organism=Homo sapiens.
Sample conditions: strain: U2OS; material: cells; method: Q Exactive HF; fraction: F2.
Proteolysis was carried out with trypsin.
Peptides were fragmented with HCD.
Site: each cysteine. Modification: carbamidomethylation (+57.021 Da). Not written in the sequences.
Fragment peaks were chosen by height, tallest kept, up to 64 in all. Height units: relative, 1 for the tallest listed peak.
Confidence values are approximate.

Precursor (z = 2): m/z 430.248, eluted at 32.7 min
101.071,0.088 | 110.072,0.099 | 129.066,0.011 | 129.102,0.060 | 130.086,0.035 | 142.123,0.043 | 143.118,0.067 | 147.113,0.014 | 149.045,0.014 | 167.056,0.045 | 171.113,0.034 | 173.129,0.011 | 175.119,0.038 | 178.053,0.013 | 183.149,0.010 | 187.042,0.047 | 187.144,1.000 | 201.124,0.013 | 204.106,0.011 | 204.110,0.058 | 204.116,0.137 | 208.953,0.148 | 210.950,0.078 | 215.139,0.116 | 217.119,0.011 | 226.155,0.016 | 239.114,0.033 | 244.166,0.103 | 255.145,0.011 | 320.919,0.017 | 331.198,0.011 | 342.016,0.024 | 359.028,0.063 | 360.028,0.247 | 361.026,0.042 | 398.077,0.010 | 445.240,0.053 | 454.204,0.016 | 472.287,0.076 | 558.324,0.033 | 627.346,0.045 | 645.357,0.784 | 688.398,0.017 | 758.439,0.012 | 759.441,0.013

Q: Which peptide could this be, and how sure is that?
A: TISINSPK - 99%

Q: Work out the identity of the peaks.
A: y1-H2O (129.102); y1-NH3 (130.086); y1 (147.113); int IS-CO (173.129); a2 (187.144); int IS (201.124); b2 (215.139); y2-H2O (226.155); y2 (244.166); y3 (331.198); y4 (445.240); y5 (558.324); y6-H2O (627.346); y6 (645.357); y7 (758.439)